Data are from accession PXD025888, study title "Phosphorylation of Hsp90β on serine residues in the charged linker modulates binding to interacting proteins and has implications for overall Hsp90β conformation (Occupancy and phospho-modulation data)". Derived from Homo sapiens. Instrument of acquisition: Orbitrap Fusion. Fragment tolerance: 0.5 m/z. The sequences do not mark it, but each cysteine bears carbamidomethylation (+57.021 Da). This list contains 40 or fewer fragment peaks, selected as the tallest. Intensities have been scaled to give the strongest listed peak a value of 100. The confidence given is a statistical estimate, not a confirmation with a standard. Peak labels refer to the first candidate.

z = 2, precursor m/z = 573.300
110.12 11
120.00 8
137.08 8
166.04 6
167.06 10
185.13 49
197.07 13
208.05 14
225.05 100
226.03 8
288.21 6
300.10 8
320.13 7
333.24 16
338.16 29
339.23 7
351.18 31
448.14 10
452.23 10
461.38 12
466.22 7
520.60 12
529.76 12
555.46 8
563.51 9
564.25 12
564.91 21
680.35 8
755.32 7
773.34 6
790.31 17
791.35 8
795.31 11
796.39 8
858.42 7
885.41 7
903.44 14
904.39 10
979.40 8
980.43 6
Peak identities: y1 185.13; y2 351.18; y3 466.22; y7²⁺ 461.38; y8²⁺ 529.76; b2 225.05; b3 338.16; b4 452.23; b6 680.35; b7 795.31; y1-H2O 167.06; y2-H2O 333.24; y3-H2O 448.14; y6-H2O 790.31; y7-H2O 903.44; b2-NH3 208.05; b3-H2O 320.13; a2 197.07; immonium H 110.12
Candidates, best first: {"SHLNLDDR[Label:13C(6)15N(4)]R[Label:13C(6)15N(4)]": "99%"}
Molecular formula: C33[13C]12H76N10[15N]8O16; Calculated monoisotopic mass: 1144.5852 Da; Share of listed intensity explained: 68%; Source protein: Polynucleotide 5'-hydroxyl-kinase NOL9 (NOL9, Q5SY16); Position in protein: 201-209; Organism: Homo sapiens; Precursor neutral mass: 1144.585 Da